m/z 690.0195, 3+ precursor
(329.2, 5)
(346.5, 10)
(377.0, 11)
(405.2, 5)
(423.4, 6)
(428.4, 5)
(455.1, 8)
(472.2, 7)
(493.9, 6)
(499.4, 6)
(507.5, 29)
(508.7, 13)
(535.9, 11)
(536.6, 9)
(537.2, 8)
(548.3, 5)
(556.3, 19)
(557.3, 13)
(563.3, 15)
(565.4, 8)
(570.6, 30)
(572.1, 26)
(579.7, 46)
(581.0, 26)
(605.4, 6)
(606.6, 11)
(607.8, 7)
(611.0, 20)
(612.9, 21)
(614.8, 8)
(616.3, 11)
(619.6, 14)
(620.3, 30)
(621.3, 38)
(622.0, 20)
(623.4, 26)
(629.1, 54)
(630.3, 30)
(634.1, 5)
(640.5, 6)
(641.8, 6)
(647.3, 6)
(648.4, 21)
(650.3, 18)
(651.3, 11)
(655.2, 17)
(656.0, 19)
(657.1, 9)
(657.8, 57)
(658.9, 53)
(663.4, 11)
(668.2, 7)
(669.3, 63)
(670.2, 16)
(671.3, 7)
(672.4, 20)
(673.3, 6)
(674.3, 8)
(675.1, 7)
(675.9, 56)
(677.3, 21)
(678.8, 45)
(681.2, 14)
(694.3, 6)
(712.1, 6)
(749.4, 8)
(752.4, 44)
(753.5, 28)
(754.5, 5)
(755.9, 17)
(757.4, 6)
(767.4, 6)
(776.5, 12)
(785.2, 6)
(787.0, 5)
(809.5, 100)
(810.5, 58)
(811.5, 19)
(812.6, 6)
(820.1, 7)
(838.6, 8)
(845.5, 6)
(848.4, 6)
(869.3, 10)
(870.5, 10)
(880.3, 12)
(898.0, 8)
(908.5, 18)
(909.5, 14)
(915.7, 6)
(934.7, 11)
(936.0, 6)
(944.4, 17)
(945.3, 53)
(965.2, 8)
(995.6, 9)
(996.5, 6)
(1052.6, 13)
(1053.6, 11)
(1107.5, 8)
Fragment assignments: y3 +GPR (329.2), y4 +V (428.4), y5 +A (499.4), y6 +G (556.3), y8 +PV (752.4), y9 +G (809.5), y10 +V (908.5), y11 +S (995.6), y12 +G (1052.6), y14^2+ +PA (611.0), y21^2+ (944.4), b5 (565.4), b6 +E (694.3), b8 +PG (848.4), b10^2+ +PA (508.7), b6-NH3 (677.3), b13-H2O^2+ (621.3), y8 iso1 (753.5), y9 iso1 (810.5), y11 iso1 (996.5), y12 iso1 (1053.6)
Assignment: [+43.0058]-HGNRGEPGPAGSVGPVGAVGPR
Posterior probability: 0.80
Runners-up: other (0.20)
Observed mass: 2067.037 Da

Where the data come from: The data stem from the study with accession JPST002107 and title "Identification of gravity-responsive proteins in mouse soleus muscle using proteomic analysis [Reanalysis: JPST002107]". Sample origin: Mus musculus. Conditions of this sample: strain: C57BL/6J; material: soleus muscle; treatment: hypergravity. Digestion was done with trypsin. MS instrument: LTQ Orbitrap Elite. Low-resolution MS/MS; allow 0.5 m/z on fragment masses.